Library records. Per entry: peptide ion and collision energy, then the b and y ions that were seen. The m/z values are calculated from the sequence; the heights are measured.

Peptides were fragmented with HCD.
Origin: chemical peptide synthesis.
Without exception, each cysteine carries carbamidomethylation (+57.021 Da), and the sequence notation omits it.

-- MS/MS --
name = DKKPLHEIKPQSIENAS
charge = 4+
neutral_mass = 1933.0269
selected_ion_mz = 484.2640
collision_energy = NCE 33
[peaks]
[106.050, 100] <y1+>
[177.087, 15] <y2+>
[244.129, 20] <b2+>
[360.214, 22] <b6++>
[372.224, 14] <b3+>
[424.735, 17] <b7++>
[467.933, 10] <b12+++>
[481.277, 13] <b8++>
[505.628, 17] <b13+++>
[545.324, 6] <b9++>
[548.642, 34] <b14+++>
[586.656, 28] <b15+++>
[610.335, 5] <b16+++>
[657.880, 12] <b11++>
[701.396, 28] <b12++>
[719.420, 11] <b6+>
[733.386, 2] <y13++>
[757.938, 25] <b13++>
[822.459, 29] <b14++>
[848.462, 6] <b7+>
[879.481, 12] <b15++>
[961.547, 6] <b8+>
[1089.641, 5] <b9+>

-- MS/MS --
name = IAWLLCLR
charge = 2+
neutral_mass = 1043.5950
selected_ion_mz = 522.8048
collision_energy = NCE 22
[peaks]
[175.119, 4] <y1+>
[185.128, 38] <b2+>
[288.203, 4] <y2+>
[371.208, 34] <b3+>
[430.744, 100] <y6++>
[448.234, 26] <y3+>
[466.263, 7] <y7++>
[484.292, 22] <b4+>
[561.318, 70] <y4+>
[597.376, 8] <b5+>
[674.402, 51] <y5+>
[757.407, 2] <b6+>
[860.481, 69] <y6+>
[870.491, 2] <b7+>
[931.518, 21] <y7+>

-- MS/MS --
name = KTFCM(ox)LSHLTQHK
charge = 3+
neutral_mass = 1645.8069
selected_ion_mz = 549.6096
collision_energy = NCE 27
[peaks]
[147.113, 25] <y1+>
[230.150, 6] <b2+>
[284.172, 9] <y2+>
[382.214, 11] <y6++>
[511.233, 8] <b8++>
[513.278, 20] <y4+>
[618.299, 8] <b10++>
[635.805, 9] <y10++>
[682.328, 4] <b11++>
[709.339, 38] <y11++>
[750.858, 32] <b12++>
[759.863, 100] <y12++>
[850.453, 4] <y7+>